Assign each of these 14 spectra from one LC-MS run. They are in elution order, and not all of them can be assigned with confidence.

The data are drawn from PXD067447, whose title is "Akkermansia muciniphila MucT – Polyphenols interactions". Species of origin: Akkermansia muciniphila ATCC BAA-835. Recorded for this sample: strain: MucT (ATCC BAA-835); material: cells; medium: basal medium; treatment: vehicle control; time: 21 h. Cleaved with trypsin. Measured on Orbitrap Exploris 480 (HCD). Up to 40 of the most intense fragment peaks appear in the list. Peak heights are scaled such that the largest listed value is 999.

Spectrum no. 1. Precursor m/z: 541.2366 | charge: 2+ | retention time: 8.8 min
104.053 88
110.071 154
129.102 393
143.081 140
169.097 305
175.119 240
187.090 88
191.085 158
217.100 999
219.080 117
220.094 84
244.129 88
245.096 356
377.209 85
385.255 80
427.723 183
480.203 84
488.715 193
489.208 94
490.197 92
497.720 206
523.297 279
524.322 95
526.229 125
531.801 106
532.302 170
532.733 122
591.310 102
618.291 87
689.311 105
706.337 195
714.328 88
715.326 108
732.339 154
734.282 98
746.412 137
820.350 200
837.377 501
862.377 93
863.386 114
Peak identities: 220.09 y2 +NS, 591.31 y5 +KDK, 706.34 y6 +D, 837.38 y7 +M, 245.10 b2 +(+26)-SM, 734.28 b6, 862.38 b7 +K, 488.72 b8++ +N, 689.31 y6-NH3, 820.35 y7-NH3, 480.20 b8-NH3++, 217.10 a2, 244.13 int. DK, 490.20 int. MDKD, 104.05 immonium M
Peptide call: (+26)-SMMDKDKNS [toss-up, 50%]

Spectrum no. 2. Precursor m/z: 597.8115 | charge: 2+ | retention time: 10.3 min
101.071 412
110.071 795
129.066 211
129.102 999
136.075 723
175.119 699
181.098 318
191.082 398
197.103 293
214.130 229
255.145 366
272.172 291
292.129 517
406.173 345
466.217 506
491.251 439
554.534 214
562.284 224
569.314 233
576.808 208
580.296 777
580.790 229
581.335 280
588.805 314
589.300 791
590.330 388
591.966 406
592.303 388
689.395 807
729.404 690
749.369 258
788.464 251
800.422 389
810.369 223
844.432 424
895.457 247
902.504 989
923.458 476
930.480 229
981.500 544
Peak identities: 175.12 y1 +R, 272.17 y2 +P, 729.40 y6, 844.43 y7 +D, 981.50 y8 +H, 491.25 y8++, 214.13 b2 +GR, 466.22 b4 +HD, 810.37 b7 +AC(pam)V, 923.46 b8 +L, 255.15 y2-NH3, 197.10 b2-NH3, 895.46 a8, 588.81 precursor-H2O++, 589.30 precursor-NH3++, 110.07 immonium H
Peptide call: GRHDAC(pam)VLPR [likely, 70%]

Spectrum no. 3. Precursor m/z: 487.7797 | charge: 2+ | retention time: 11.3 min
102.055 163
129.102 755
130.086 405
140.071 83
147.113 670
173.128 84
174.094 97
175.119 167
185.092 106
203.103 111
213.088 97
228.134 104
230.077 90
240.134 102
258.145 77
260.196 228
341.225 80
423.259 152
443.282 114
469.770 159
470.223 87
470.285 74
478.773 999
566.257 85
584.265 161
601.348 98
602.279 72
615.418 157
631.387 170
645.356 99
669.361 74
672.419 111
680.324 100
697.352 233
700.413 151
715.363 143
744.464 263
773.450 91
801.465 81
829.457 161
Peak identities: 147.11 y1 +K, 260.20 y2 +L, 615.42 y5 +KNL, 744.46 y6 +E, 423.26 y7++ +T, 602.28 b5, 715.36 b6 +L, 129.10 y1-H2O, 130.09 y1-NH3, 213.09 b2-H2O, 470.22 b4-H2O, 584.27 b5-H2O, 697.35 b6-H2O, 102.06 a1, 203.10 a2, 478.77 precursor-H2O++, 228.13 int. NL, 240.13 int. EK-H2O, 258.15 int. EK
Peptide call: ETEKNLLK [near certain, 99%]
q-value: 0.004

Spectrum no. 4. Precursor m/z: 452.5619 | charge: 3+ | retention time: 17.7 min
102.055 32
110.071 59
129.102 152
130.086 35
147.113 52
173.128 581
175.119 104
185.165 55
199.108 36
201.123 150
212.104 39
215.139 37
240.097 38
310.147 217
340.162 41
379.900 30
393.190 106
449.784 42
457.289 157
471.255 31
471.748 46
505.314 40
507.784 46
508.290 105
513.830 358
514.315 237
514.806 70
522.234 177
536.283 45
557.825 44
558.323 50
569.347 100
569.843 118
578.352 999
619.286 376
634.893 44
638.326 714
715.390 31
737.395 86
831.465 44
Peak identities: 175.12 y1 +R, 393.19 y3 +SM, 522.23 y4 +E, 619.29 y5 +P, 310.15 y5++, 638.33 b6, 737.40 b7 +V, 102.06 immonium E
Peptide call: RIVN(-nh3)GDVPESMR [long shot, 35%]

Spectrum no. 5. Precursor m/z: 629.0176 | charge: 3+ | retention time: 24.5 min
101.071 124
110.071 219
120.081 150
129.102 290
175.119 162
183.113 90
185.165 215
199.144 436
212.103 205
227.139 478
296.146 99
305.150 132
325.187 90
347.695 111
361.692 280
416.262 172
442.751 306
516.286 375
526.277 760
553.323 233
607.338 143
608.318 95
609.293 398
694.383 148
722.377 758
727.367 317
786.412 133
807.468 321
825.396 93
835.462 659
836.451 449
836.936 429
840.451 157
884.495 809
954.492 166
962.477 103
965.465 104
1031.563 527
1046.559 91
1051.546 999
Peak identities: 175.12 y1 +R, 962.48 y9, 807.47 b9-NH3, 101.07 a2
Peptide call: AGVQAIKVGVGPGSIC(pam)TTR [long shot, 25%]

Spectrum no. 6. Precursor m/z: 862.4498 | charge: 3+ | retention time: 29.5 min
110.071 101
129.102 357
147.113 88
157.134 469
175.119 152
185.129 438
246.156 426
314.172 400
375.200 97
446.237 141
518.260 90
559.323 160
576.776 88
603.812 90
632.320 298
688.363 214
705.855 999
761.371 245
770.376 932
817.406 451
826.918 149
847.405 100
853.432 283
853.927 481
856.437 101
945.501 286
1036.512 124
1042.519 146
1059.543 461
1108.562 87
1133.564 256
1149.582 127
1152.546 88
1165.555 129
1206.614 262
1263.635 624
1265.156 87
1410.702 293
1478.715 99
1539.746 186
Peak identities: 147.11 y1 +K, 847.41 y7, 1152.55 y10 +PAH, 576.78 y10++, 1042.52 y18++, 1149.58 y20++ +TI, 129.10 y1-H2O, 856.44 precursor-NH3+++, 110.07 immonium H
Peptide call: TGKTIYERLGLEAPAHWDDNAVK picked at isotope +1 [toss-up, 60%]

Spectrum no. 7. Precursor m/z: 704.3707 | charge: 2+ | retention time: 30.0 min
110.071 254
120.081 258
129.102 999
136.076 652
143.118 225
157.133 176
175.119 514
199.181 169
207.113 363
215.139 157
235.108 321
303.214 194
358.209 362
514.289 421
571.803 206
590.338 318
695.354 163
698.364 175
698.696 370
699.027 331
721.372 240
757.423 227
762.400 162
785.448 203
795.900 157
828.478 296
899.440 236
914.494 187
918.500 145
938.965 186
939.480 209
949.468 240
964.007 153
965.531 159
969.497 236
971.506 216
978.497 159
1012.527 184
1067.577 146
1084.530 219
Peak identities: 358.21 y4, 785.45 y8, 914.49 y9 +E, 235.11 b2 +YA, 129.10 y1-H2O, 207.11 a2, 695.35 precursor-H2O++, 136.08 immonium Y
Peptide call: YAMKELNLSPGGK [likely, 80%]

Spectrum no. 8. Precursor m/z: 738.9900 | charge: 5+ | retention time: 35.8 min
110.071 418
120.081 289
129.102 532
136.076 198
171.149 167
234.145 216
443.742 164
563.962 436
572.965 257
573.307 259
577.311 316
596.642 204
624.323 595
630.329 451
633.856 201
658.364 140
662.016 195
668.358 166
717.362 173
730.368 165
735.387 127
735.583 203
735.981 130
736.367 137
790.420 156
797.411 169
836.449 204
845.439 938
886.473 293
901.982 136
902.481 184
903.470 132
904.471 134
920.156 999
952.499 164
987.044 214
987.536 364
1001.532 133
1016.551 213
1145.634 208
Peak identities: 234.15 y2 +SK, 1145.63 y10, 845.44 y15++, 563.96 y15+++, 901.98 y16++ +L, 952.50 y17++ +T, 903.47 b9, 1016.55 b10 +L, 577.31 b11++ +H, 633.86 b12++ +I, 790.42 b15++ +PES, 572.97 b16+++ +H, 596.64 b17+++ +A, 630.33 b18+++ +T, 1001.53 b19++ +L, 129.10 y1-H2O, 735.39 precursor-H2O^5, 735.58 precursor-NH3^5, 110.07 immonium H, 120.08 immonium F, 902.48 y16++ iso1, 904.47 b9 iso1
Peptide call: ARGVSLFDGLHIPESHATLPSC(pam)VSPATIRIMESK [long shot, 35%]

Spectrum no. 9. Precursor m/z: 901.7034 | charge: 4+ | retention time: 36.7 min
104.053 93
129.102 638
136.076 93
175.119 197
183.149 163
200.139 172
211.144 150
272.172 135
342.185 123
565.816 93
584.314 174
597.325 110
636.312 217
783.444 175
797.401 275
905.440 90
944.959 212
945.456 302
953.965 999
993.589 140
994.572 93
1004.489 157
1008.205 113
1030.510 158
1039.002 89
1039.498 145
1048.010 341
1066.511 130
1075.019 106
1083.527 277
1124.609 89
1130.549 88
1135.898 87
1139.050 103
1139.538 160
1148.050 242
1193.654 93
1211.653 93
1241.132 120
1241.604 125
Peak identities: no assignments
Peptide call: no reliable match

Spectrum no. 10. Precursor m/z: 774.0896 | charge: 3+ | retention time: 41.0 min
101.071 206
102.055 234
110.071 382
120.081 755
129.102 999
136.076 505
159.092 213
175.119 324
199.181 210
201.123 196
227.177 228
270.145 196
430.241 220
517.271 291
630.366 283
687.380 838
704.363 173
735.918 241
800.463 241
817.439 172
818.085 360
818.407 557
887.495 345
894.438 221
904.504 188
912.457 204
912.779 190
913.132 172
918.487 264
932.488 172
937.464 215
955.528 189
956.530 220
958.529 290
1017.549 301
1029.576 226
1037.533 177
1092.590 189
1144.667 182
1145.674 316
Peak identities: 175.12 y1 +R, 430.24 y4 +PSA, 517.27 y5 +S, 630.37 y6 +L, 687.38 y7 +G, 800.46 y8 +L, 887.50 y9 +S, 958.53 y10 +A, 1029.58 y11 +A, 120.08 b2-H2O++, 101.07 immonium Q, 102.06 immonium E, 159.09 immonium W
Peptide call: KQLPASPPWEGVAASLGLSPSAR picked at isotope +1 [very likely, 90%]
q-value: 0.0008

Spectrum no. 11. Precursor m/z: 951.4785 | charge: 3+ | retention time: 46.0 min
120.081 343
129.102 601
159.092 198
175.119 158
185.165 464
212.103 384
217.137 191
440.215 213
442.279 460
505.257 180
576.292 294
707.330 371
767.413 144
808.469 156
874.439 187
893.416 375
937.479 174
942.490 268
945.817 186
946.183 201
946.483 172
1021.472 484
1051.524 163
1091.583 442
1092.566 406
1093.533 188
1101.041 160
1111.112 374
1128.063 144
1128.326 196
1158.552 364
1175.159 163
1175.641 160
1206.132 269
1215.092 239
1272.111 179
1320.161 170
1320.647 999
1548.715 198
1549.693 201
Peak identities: no assignments
Peptide call: no peptide assigned

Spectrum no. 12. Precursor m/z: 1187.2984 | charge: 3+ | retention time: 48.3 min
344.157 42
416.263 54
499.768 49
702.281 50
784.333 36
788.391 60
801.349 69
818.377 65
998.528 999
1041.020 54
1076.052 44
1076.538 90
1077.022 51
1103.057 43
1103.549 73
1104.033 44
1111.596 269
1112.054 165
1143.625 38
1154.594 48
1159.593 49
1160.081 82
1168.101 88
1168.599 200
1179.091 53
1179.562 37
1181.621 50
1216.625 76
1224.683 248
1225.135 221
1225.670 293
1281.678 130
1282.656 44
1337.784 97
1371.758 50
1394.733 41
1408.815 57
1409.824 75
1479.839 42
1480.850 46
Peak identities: 416.26 y3 +QLR, 788.39 y7, 998.53 y9 +PI, 499.77 y9++, 1111.60 y10 +I, 1224.68 y11 +L, 1337.78 y12 +I, 1408.82 y13 +A, 1479.84 y14 +A, 1143.63 y22++, 1371.76 y26++, 344.16 b4, 818.38 b8, 1041.02 b20++, 1076.54 b21++ +A, 1112.05 b22++ +A, 1168.60 b23++ +I, 1225.14 b24++ +L, 1281.68 b25++ +I, 702.28 b7-NH3, 801.35 b8-NH3, 1103.06 b22-H2O++, 1103.55 b22-NH3++, 1159.59 b23-H2O++, 1160.08 b23-NH3++, 1216.63 b24-NH3++, 1181.62 precursor-NH3+++, 1409.82 y13 iso1, 1480.85 y14 iso1
Peptide call: TGANFNNVLDDIHN(deam)KLGANAAAILIPIGAEDQLR [toss-up, 50%]; else TGANFNNVLDDIHNKLGAN(deam)AAAILIPIGAEDQLR [long shot, 30%]
Positional isomers that this scan does not fully resolve.

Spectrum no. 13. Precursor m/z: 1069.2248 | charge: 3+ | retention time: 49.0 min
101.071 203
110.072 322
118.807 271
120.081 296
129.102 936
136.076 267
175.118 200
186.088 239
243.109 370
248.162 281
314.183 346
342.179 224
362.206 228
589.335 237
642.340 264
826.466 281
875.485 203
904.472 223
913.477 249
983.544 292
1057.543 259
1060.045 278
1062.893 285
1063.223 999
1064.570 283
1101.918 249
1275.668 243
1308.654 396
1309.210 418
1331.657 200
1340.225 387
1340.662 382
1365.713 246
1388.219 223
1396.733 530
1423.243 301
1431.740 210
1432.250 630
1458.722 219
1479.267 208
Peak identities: 248.16 y2 +TK, 362.21 y3 +N, 589.34 y5 +NI, 904.47 y8 +VTD, 1275.67 y23++, 1396.73 y25++ +LE, 1432.25 y26++ +A, 243.11 b3 +AGN, 342.18 b4 +V, 1308.65 b25++, 1365.71 b26++ +N, 1479.27 b28++ +IN, 129.10 y1-H2O, 1331.66 y24-NH3++, 1388.22 y25-NH3++, 1423.24 y26-H2O++, 101.07 a2, 314.18 a4, 1062.89 precursor-H2O+++, 1063.22 precursor-NH3+++, 120.08 immonium F
Peptide call: AGNVALEEVIMALRTRAGQ(deam)FGDVTDNINTK picked at isotope +1 [toss-up, 45%]; else AGNVALEEVIMALRTRAGQFGDVTDNINTK picked at isotope +2 [toss-up, 40%]
A deamidated peptide is hard to tell from a heavier isotope of the unmodified one.

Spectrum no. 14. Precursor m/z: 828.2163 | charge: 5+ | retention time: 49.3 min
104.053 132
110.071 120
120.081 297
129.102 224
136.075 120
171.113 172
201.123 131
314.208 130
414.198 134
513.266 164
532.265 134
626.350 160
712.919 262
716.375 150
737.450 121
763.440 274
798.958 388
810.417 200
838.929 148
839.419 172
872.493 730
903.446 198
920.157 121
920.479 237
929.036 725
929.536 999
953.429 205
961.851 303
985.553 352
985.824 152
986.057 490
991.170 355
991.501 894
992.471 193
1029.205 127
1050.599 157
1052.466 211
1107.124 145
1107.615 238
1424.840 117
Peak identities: 991.50 y9, 716.38 y13++, 838.93 y15++ +NM, 903.45 y16++ +E, 991.17 y27+++, 1052.47 b9, 414.20 y8-NH3++, 104.05 immonium M, 110.07 immonium H, 120.08 immonium F, 136.08 immonium Y
Peptide call: YKQDSCDIVIPSGLHTVDIFVENMGRINFGGQIQGER picked at isotope +1 [toss-up, 60%]